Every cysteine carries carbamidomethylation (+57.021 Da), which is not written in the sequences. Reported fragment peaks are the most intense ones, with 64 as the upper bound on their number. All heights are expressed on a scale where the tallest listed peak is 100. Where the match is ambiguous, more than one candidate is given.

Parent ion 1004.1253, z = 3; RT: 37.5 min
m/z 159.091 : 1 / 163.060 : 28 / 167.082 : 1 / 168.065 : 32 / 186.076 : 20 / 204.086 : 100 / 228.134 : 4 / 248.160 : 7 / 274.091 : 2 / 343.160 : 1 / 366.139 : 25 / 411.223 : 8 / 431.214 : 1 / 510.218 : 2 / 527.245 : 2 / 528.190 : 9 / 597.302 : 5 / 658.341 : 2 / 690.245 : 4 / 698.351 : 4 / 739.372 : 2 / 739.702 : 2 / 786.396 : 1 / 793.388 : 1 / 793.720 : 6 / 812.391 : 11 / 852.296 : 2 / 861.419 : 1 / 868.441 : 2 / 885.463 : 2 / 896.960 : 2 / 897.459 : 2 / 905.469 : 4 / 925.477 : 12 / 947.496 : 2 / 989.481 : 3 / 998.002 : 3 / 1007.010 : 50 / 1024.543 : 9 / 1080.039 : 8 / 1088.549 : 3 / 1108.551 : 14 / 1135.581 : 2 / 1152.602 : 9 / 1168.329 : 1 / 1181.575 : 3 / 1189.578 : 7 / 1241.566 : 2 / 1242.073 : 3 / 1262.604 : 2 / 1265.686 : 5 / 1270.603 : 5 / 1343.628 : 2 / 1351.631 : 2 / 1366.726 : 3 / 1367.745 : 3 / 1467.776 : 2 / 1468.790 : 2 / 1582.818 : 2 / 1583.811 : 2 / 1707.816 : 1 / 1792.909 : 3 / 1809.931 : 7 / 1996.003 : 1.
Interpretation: LN(+1200.43)DTTLQVLNTWYTK (prob. 0.90)
Calculated mass: 3009.3588 Da
Error: -1.6 ppm
Intensity explained: 83%
Bonds covered: 12 of 14
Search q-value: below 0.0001
Measured neutral mass: 3009.354 Da
Order not fixed by the main ion series: L1-N2, T14-K15
Ion assignments:
m/z 159.091 : 1 (imm(W)) / 163.060 : 28 (unassigned) / 167.082 : 1 (unassigned) / 168.065 : 32 (HexNAc-2H2O oxonium) / 186.076 : 20 (HexNAc-H2O oxonium) / 204.086 : 100 (HexNAc oxonium) / 228.134 : 4 (b2) / 248.160 : 7 (y2) / 274.091 : 2 (unassigned) / 343.160 : 1 (b3) / 366.139 : 25 (HexHexNAc oxonium) / 411.223 : 8 (y3) / 431.214 : 1 (int. DTTL) / 510.218 : 2 (unassigned) / 527.245 : 2 (b5-18) / 528.190 : 9 (Hex2HexNAc oxonium) / 597.302 : 5 (y4) / 658.341 : 2 (b6) / 690.245 : 4 (unassigned) / 698.351 : 4 (y5) / 739.372 : 2 (Y2^3) / 739.702 : 2 (Y2^3 13C) / 786.396 : 1 (b7) / 793.388 : 1 (Y3^3) / 793.720 : 6 (unassigned) / 812.391 : 11 (y6) / 852.296 : 2 (unassigned) / 861.419 : 1 (unassigned) / 868.441 : 2 (b8-17) / 885.463 : 2 (b8) / 896.960 : 2 (unassigned) / 897.459 : 2 (unassigned) / 905.469 : 4 (Y0^2) / 925.477 : 12 (y7) / 947.496 : 2 (unassigned) / 989.481 : 3 (unassigned) / 998.002 : 3 (unassigned) / 1007.010 : 50 (Y1^2) / 1024.543 : 9 (y8) / 1080.039 : 8 (Y1+Fuc^2) / 1088.549 : 3 (unassigned) / 1108.551 : 14 (Y2^2) / 1135.581 : 2 (y9-17) / 1152.602 : 9 (y9) / 1168.329 : 1 (unassigned) / 1181.575 : 3 (Y2+Fuc^2) / 1189.578 : 7 (Y3^2) / 1241.566 : 2 (unassigned) / 1242.073 : 3 (unassigned) / 1262.604 : 2 (unassigned) / 1265.686 : 5 (y10) / 1270.603 : 5 (Y4^2) / 1343.628 : 2 (unassigned) / 1351.631 : 2 (Y5^2) / 1366.726 : 3 (y11) / 1367.745 : 3 (unassigned) / 1467.776 : 2 (y12) / 1468.790 : 2 (y12 13C) / 1582.818 : 2 (y13) / 1583.811 : 2 (y13 13C) / 1707.816 : 1 (unassigned) / 1792.909 : 3 (unassigned) / 1809.931 : 7 (Y0) / 1996.003 : 1 (unassigned).

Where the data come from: Proteins were cut into peptides with trypsin. Frag. method: HCD.